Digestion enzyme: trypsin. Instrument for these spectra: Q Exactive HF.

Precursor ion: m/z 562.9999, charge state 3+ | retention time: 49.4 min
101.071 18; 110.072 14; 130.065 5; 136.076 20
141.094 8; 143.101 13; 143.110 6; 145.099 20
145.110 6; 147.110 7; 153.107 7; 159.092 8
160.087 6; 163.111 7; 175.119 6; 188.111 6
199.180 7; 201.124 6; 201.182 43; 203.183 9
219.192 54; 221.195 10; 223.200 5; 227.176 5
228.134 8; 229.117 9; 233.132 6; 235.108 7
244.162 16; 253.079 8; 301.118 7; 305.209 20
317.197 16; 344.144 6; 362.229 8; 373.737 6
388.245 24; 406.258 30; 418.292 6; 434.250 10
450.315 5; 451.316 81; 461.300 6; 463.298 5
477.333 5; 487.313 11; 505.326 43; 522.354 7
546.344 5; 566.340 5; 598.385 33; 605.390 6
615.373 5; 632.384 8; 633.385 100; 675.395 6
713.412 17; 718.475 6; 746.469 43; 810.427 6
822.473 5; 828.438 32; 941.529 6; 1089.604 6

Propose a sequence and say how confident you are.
{"(itraq8)-TVQLLDDFK(itraq8)": "firm"}

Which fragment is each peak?
633.385 b3, 451.316 y1, 746.469 b4, 505.326 b2, 598.385 y2, 828.438 y4, 406.258 b1, 305.209 cleaved tag, 101.071 imm. Q, 713.412 y3, 487.313 b2-H2O, 229.117 internal LD, 228.134 internal VQ, 199.180 internal LL-CO, 605.390 a3, 201.124 internal LD-CO, 1089.604 b7, 810.427 y4-H2O, 941.529 y5, 344.144 internal LDD, 718.475 a4, 227.176 internal LL, 615.373 b3-H2O, 477.333 a2

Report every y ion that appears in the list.
y1, y2, y3, y4 and y5.

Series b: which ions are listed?
b1, b2, b3, b4 and b7.